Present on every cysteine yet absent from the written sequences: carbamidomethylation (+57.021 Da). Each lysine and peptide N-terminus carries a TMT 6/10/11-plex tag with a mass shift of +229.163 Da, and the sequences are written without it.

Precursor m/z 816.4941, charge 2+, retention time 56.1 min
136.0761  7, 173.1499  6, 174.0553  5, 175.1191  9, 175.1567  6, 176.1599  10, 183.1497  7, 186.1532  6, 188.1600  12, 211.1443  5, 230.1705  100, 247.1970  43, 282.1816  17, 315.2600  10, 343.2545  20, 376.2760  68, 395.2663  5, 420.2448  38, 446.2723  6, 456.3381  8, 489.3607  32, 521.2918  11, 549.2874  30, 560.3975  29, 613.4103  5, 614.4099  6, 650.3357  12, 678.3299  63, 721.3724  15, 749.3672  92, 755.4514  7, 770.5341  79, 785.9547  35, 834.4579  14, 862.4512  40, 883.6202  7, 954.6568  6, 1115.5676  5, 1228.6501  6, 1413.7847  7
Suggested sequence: W[+3.9949]EEAIPLALK, probability 0.90
Modified residues: oxidation to kynurenine on W1
Chemical formula: C71[13C]8H128N14[15N]2O20
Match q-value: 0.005
Protein: Leukotriene A-4 hydrolase (Lta4h, P24527)
Assigned peaks:
183.1497: internal-IP-CO
211.1443: internal-IP
230.1705: tag ion
282.1816: internal-AIP
376.2760: y1
395.2663: internal-AIPL
420.2448: b1
489.3607: y2
521.2918: a2
549.2874: b2
560.3975: y3
650.3357: a3
678.3299: b3
721.3724: a4
749.3672: b4
770.5341: y5
834.4579: a5
862.4512: b5
883.6202: y6
954.6568: y7

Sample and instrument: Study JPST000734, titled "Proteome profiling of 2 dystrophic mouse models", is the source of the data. Biological source: Mus musculus. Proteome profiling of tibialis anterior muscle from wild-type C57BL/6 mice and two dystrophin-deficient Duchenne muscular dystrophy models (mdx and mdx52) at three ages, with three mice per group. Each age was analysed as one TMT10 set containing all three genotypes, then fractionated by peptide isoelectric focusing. The sample: strain: C57BL/6 background; material: tibialis anterior muscle; health: mixed: healthy and Duchenne muscular dystrophy models; time: 16 weeks of age; multiplexed genotypes: wild type, mdx, mdx52 (3 mice each); fraction: IEF fraction 49. The enzyme used for digestion was trypsin. Instrument and fragmentation method: Q Exactive, HCD.